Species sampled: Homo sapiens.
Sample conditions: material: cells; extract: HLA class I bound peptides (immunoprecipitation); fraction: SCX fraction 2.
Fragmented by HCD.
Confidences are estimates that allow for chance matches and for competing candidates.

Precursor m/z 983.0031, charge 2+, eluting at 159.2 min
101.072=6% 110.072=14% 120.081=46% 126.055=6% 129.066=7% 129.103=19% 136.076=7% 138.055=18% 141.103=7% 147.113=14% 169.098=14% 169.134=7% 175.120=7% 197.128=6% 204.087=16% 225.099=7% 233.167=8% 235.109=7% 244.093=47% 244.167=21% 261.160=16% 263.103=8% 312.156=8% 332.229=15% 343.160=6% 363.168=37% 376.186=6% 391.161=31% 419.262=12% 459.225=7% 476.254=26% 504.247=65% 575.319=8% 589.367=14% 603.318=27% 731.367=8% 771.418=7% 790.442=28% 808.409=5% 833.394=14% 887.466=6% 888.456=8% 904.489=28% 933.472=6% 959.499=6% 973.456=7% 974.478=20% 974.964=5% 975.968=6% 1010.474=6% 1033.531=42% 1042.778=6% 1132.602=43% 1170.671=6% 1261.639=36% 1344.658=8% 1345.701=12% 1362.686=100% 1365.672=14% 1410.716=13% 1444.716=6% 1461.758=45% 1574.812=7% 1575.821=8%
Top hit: GADFLVTEVENGGSLGSKKG
Confidence in the match: 99%
Not ruled out: none
Modified residues: none
Calculated monoisotopic mass: 1963.9851 Da
Precursor error: +3.3 ppm
Explained intensity: 71%
Bonds covered: 13 of 19
Protein: Pyruvate kinase PKM (PKM, P14618)
Observed mass: 1963.992 Da
Order taken from the database: G1-A2, G12-S14, L15-G16, K18-G20
Fragment ions:
101.072=6% [a2] 110.072=14% [?] 120.081=46% [Imm-F] 126.055=6% [?] 129.066=7% [b2] 129.103=19% [?] 136.076=7% [?] 138.055=18% [?] 141.103=7% [?] 147.113=14% [?] 169.098=14% [?] 169.134=7% [?] 175.120=7% [?] 197.128=6% [?] 204.087=16% [?] 225.099=7% [?] 233.167=8% [int(FL-CO)] 235.109=7% [int(DF-CO)] 244.093=47% [b3] 244.167=21% [?] 261.160=16% [int(FL)] 263.103=8% [int(DF)] 312.156=8% [?] 332.229=15% [y3] 343.160=6% [int(VEN)] 363.168=37% [a4] 376.186=6% [int(DFL)] 391.161=31% [b4] 419.262=12% [y4] 459.225=7% [?] 476.254=26% [a5] 504.247=65% [b5] 575.319=8% [a6] 589.367=14% [y6] 603.318=27% [b6] 731.367=8% [?] 771.418=7% [?] 790.442=28% [y9] 808.409=5% [?] 833.394=14% [b8] 887.466=6% [y10-NH3] 888.456=8% [?] 904.489=28% [y10] 933.472=6% [?] 959.499=6% [?] 973.456=7% [?] 974.478=20% [prec-NH3++] 974.964=5% [?] 975.968=6% [?] 1010.474=6% [?] 1033.531=42% [y11] 1042.778=6% [?] 1132.602=43% [y12] 1170.671=6% [?] 1261.639=36% [y13] 1344.658=8% [y14-H2O] 1345.701=12% [?] 1362.686=100% [y14] 1365.672=14% [?] 1410.716=13% [?] 1444.716=6% [y15-NH3] 1461.758=45% [y15] 1574.812=7% [?] 1575.821=8% [?]